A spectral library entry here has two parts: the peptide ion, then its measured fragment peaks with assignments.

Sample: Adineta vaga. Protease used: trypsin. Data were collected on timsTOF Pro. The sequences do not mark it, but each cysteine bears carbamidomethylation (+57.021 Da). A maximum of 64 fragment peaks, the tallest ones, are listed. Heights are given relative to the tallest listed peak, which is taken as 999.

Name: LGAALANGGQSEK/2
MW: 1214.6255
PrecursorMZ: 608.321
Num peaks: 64
242.150 92 b3
243.156 64
247.085 29
253.093 27
271.141 31
275.126 32
276.159 27 y2
285.198 36
313.187 110 b4
356.227 29
356.236 27
358.171 39
363.188 95 y3
381.253 34
398.276 122
400.283 49
441.242 28
470.274 28
491.246 32 y4
495.258 32
508.760 53
516.227 29
523.286 37
531.263 37
540.266 54
548.273 45 y5
551.259 77
553.290 101
558.768 48
564.784 27
599.311 28 precursor-H2O++
599.803 28 precursor-NH3++
600.788 42
600.815 52
605.287 270 y6
626.253 39
644.265 30
673.391 35
684.283 28
702.309 68 y7-NH3
711.361 33
719.333 537 y7
738.309 33
755.334 36
772.363 30 y8-H2O
773.347 102 y8-NH3
774.339 29
787.436 61
790.341 30
790.370 999 y8
792.341 29
798.401 32
804.391 27
820.368 57
841.422 32
887.424 42
903.453 504 y9
942.480 52
959.458 45
964.442 38
974.495 197 y10
977.467 132
1045.525 91 y11
1102.554 95 y12
Probability correct: 0.99

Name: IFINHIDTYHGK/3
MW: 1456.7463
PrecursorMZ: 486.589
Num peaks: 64
202.108 69
235.084 87
251.151 93
252.105 123
341.196 99 y3
359.195 109
365.197 289
387.185 257
388.257 102
407.722 72
426.693 90
443.161 70
448.572 94
448.704 77
450.288 69
457.184 88
476.730 68 y8-H2O++
480.219 69 internal NHID
481.914 71
484.260 179
500.279 67
501.334 70
512.261 108 internal FINH
513.274 113
516.726 99
516.761 72
517.237 69
525.230 81
526.252 99
533.757 70 y9-H2O++
534.748 158
542.763 459 y9++
543.262 473 y9++ isotope
557.270 72
576.795 72
580.257 93
582.292 101
587.293 70 y5-H2O
591.293 160
599.303 214 y10++
599.340 71
604.295 89
605.307 118 y5
606.316 135
631.293 230
655.337 71
663.832 77 y11-H2O++
672.840 927 y11++
698.307 72
699.334 133
702.319 97 y6-H2O
720.332 706 y6
740.366 93
758.419 77
774.435 999
815.413 95 y7-H2O
833.413 697 y7
853.401 91
854.394 78
873.507 295
881.395 68
970.471 370 y8
1004.493 139
1084.526 126 y9
Probability correct: 0.99

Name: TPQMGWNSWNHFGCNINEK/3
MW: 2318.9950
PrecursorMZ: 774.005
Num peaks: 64
327.166 132 b3
390.201 231 y3
430.213 111 a4
458.206 316 b4
486.182 51
503.288 73 y4
515.231 127 b5
559.760 108 y9++
616.780 54 y10++
617.322 79 y5
656.291 66
670.289 140 b11++
670.787 145 b11++ isotope
673.306 46
687.284 49
696.290 62
701.312 115 b6
701.972 246
702.305 406
703.318 48
707.979 227
708.308 362
709.818 46 y11++
725.980 78
728.977 42
730.324 62
734.654 189
734.998 66
740.324 999 y18+++
743.822 174 b12++
744.319 180 y12-H2O++
753.340 157 y12++
753.836 162 y12++ isotope
759.335 56 y6-H2O
768.002 155 precursor-H2O+++
768.335 506 precursor-NH3+++
777.363 149 y6
801.844 64 y13-NH3++
810.358 227 y13++
815.355 79 b7
834.380 446 y7
844.358 63
895.386 64
902.378 72 b8
903.394 207 y14++
909.365 57 b15++
909.877 77
923.386 47 y15-NH3++
923.894 86 y15-NH3++ isotope
931.906 642 y15++
965.908 113 b16++
981.445 238 y8
984.461 78
988.910 57 y16-NH3++
989.424 98
997.424 529 y16++
1022.928 88 b17++
1052.949 235 y17-NH3++
1061.453 392 y17++
1087.453 76 b18++
1088.457 90 b9
1109.984 78 y18++
1118.505 77 y9
1202.500 54 b10
Probability correct: 0.99